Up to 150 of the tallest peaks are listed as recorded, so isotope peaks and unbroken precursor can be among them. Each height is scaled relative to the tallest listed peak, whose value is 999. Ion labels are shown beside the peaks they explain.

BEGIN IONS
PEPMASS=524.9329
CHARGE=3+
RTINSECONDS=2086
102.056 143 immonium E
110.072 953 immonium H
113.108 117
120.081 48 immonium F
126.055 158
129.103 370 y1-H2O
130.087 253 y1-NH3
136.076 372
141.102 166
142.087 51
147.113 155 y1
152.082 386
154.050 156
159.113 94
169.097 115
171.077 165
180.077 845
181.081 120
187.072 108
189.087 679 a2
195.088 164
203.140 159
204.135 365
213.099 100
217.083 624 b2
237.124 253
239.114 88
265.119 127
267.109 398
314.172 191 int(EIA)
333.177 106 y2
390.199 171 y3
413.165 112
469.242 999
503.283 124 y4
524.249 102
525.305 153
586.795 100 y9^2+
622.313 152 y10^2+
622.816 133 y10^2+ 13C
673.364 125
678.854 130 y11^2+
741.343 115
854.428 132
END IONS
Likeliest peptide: SEIAHRFNDLGE(+57.02)K [0.75]

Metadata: Taxonomy: Equus caballus. The sample: material: synovial fluid; extract: ProteoMiner depleted. Proteolysis was carried out with trypsin. The instrument in this experiment was Q Exactive.